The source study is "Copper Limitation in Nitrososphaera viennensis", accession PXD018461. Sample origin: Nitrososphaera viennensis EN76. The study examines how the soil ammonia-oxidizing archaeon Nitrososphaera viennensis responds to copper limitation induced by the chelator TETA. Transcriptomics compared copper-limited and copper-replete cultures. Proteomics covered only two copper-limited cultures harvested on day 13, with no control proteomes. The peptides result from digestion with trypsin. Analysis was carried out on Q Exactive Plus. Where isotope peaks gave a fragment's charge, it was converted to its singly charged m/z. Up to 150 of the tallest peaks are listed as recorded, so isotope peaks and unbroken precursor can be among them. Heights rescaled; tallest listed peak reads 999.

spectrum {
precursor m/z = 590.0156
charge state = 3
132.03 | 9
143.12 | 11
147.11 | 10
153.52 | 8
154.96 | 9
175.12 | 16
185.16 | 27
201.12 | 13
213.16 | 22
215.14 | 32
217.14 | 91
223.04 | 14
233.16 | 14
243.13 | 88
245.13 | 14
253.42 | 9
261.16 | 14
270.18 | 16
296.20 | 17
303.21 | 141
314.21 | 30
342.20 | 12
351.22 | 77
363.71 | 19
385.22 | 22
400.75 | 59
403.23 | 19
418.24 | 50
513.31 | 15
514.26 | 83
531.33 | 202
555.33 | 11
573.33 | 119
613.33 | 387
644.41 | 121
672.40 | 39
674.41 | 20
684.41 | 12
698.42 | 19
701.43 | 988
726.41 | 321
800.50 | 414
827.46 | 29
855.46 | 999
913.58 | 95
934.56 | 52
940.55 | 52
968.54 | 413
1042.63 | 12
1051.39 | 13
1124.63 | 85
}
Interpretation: RIDEVLELVGLLDRK
Probability: 99%
Modified residues: none | Formula: C78H138N22O24 | Monoisotopic mass: 1767.0254 Da | Mass error: -0.3 ppm | Bond coverage: 12 of 14 | Organism: Nitrososphaera viennensis
Marked peaks: y1 147.11 | y2 303.21 | y3 418.24 | y4 531.33 | y5 644.41 | y6 701.43 | y6^2+ 351.22 | y7 800.50 | y7^2+ 400.75 | y8 913.58 | y9 1042.63 | b3 385.22 | b4 514.26 | b5 613.33 | b6 726.41 | b6^2+ 363.71 | b7 855.46 | b8 968.54 | b10 1124.63 | y4-H2O 513.31 | y6-NH3 684.41 | a6 698.42 | a7 827.46 | a8 940.55 | internal VL-CO 185.16 | internal VL 213.16 | internal LE-CO 215.14 | internal LE 243.13 | internal LVG 270.18 | internal EVL 342.20